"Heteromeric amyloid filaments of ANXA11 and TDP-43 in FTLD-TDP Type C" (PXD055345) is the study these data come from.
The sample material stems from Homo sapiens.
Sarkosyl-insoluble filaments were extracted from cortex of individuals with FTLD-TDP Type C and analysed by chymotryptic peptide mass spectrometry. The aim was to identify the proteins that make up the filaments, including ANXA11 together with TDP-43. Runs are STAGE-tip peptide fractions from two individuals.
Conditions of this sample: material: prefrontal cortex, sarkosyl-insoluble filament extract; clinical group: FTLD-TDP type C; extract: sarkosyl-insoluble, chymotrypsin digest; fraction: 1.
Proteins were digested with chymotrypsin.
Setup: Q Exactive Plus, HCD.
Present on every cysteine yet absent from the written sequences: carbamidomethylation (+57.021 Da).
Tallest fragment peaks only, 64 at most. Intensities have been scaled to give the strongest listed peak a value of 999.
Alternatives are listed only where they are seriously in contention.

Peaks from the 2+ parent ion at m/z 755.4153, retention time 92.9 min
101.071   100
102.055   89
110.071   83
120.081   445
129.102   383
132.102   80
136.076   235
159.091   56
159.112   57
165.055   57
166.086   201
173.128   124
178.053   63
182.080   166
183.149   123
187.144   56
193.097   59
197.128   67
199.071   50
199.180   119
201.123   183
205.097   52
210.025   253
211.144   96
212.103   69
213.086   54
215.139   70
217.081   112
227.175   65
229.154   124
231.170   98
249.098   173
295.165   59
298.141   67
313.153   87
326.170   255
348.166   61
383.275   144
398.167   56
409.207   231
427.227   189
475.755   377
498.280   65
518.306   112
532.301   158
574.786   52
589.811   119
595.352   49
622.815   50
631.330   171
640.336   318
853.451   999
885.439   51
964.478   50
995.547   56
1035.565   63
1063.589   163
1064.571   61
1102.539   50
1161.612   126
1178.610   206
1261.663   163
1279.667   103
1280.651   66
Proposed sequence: IIRPDSGNPLDTVL
How sure: confident, 99%
Monoisotopic mass: 1508.8199 Da | Backbone bonds with an ion: 9 of 13 | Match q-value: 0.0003 | From protein: Nicotinamide phosphoribosyltransferase (NAMPT, P43490) | Residues: 309-322 | Neutral mass: 1508.816 Da | Stretches of unproven order: P4-D5, S6-N8
Ion assignments:
853.451,b8
475.755,b9²⁺
640.336,b12²⁺
326.170,internal-PLD
1178.610,b11
427.227,b8²⁺
201.123,internal-TV
631.330,b12-H2O²⁺
1261.663,b12-H2O
1063.589,b10
532.301,b10²⁺
383.275,b3
173.128,internal-TV-CO
183.149,internal-PL-CO
199.180,a2
589.811,b11²⁺
217.081,internal-DT
1279.667,b12
231.170,y2
211.144,internal-PL
132.102,y1
212.103,internal-NP
227.175,b2
213.086,internal-PD
199.071,internal-DT-H2O
595.352,b5